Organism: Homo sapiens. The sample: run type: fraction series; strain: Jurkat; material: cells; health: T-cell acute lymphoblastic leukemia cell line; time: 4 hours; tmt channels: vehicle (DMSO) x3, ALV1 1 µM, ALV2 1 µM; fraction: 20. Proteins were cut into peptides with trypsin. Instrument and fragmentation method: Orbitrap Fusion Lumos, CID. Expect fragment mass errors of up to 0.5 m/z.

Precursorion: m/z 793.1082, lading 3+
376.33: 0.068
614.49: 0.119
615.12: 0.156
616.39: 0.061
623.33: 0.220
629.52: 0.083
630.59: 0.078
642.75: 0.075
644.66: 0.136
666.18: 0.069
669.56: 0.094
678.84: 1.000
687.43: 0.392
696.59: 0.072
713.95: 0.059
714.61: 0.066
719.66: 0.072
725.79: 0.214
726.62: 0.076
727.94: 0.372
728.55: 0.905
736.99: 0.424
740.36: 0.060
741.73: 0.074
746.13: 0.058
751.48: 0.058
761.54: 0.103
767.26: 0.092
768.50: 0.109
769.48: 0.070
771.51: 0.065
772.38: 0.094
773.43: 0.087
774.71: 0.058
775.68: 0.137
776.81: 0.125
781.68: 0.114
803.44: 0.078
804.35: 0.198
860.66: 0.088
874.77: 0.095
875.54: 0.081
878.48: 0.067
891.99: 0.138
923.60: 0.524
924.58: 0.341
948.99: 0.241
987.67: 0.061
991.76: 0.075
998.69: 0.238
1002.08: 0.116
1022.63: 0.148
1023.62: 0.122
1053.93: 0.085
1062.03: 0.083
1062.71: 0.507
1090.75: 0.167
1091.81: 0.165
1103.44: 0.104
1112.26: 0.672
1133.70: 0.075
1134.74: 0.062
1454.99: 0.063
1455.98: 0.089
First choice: (tmt)-IYITLTGVHQVPTENVQVH (very strong)
Calculated mass: 2376.3004 Da; Explained intensity: 35%; Organism: Homo sapiens; Precursor neutral mass: 2376.303 Da; Termini: one end was not made by the enzyme; Order taken from the database: I1-G7, P12-E14, V16-Q17, V18-H19
Annotation: 614.49 = b9++, 644.66 = y11++, 669.56 = b10-H2O++, 678.84 = b10++, 727.94 = b11++, 891.99 = b14++, 923.60 = y8, 924.58 = y8 13C, 948.99 = b15++, 991.76 = b7, 1022.63 = y9, 1023.62 = y9 13C, 1062.03 = b17++, 1090.75 = b8, 1133.70 = y10-NH3, 1134.74 = y10-NH3 13C, 1454.99 = b11